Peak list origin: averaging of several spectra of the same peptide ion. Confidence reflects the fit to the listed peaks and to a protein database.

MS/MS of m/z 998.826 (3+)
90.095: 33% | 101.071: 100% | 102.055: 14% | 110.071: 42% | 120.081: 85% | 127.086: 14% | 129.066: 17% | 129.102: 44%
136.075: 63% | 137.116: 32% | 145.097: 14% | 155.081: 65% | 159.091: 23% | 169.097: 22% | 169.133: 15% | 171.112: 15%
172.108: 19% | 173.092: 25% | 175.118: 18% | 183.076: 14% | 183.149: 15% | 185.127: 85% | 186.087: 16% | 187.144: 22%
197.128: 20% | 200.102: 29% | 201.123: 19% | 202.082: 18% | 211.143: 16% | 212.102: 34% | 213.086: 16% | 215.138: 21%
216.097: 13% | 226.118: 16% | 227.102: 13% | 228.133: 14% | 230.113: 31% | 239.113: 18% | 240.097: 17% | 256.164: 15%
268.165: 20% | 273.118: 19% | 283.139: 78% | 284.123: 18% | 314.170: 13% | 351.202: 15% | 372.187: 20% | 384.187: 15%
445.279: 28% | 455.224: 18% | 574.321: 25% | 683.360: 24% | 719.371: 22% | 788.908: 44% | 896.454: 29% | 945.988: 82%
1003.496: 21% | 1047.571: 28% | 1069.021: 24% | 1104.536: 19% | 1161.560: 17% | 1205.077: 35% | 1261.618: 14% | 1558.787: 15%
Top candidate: ATQATLSNAMDVSQPNNWPR(+10.01)VEELFR(+10.01) (0.99)
PTMs: a heavy SILAC label on R20 and a heavy SILAC label on R26 | Molecular formula: C116[13C]12H200N30[15N]8O42S | Calculated monoisotopic mass: 2993.4568 Da | Intensity explained: 67% | Organism: Escherichia coli | Order not shown by the fragments: A1-T2, Q3-A4, N8-A9, S13-Q14, P15-N16, N17-E22, L24-F25
Assigned peaks:
185.127,y1
445.279,y3
574.321,y4
683.360,y10^2+
788.908,y12^2+
896.454,y14^2+
945.988,y15^2+
1003.496,y16^2+
1069.021,y17^2+
1161.560,y19^2+
1205.077,y20^2+
1261.618,y21^2+
173.092,b2
372.187,b4
1558.787,y12-H2O
155.081,b2-H2O
283.139,b3-H2O
284.123,b3-NH3
455.224,b5-H2O
145.097,a2
172.108,int QA-CO
186.087,int NA
187.144,int TL-CO
197.128,int TL-H2O
200.102,int QA
201.123,int LS
202.082,int SN
212.102,int PN
215.138,int TL
216.097,int SQ
226.118,int QP
230.113,int TQ
273.118,int SNA
101.071,imm Q
102.055,imm E
120.081,imm F
159.091,imm W

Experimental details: Sampled organism(s): Escherichia coli. These are HCD spectra.